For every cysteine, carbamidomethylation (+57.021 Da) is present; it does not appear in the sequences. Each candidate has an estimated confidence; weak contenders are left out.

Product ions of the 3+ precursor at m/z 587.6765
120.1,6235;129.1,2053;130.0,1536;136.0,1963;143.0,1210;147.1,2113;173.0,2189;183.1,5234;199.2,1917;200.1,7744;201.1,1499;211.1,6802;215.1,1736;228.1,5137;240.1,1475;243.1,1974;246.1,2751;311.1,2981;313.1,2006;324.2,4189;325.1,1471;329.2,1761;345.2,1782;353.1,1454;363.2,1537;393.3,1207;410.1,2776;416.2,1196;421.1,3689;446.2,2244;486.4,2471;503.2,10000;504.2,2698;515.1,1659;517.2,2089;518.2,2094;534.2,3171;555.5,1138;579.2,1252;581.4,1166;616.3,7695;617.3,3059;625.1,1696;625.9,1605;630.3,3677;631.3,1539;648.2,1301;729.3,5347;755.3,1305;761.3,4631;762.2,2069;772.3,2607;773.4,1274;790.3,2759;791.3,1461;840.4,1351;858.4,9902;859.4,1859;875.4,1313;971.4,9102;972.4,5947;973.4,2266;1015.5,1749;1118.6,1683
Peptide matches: {"NLTVSQFLEILGTVVK": "confident, 99%"}
Precursor mass error: -0.4 ppm; Bonds covered: 12 of 15; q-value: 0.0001; From protein: Deterin (Det, Q9VEM2); Protein's organism: Drosophila melanogaster; Measured neutral mass: 1760.008 Da; Order not fixed by the main ion series: N1-T3, V4-S5
Ions assigned: 120.1 -> immonium F, 147.1 -> y1, 173.0 -> y3++, 200.1 -> a2, 228.1 -> b2 or y2-H2O, 246.1 -> y2, 311.1 -> b3-H2O, 329.2 -> b3, 345.2 -> y3, 410.1 -> b4-H2O, 446.2 -> y4, 486.4 -> y9++, 503.2 -> y5, 504.2 -> y5 M+1, 515.1 -> b5, 616.3 -> y6, 617.3 -> y6 M+1, 630.3 -> b11++, 729.3 -> y7, 772.3 -> b7-H2O, 773.4 -> b7-H2O M+1, 790.3 -> b7, 791.3 -> b7 M+1, 840.4 -> y8-H2O, 858.4 -> y8, 859.4 -> y8 M+1, 971.4 -> y9, 972.4 -> y9 M+1, 1118.6 -> y10

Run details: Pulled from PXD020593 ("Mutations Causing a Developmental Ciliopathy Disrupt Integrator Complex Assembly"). The study's record names Drosophila melanogaster and Homo sapiens. Conditions of this sample: strain: S2. Enzyme used for proteolysis: trypsin. Instrument = Orbitrap Fusion. Low-resolution MS/MS; allow 0.5 m/z on fragment masses.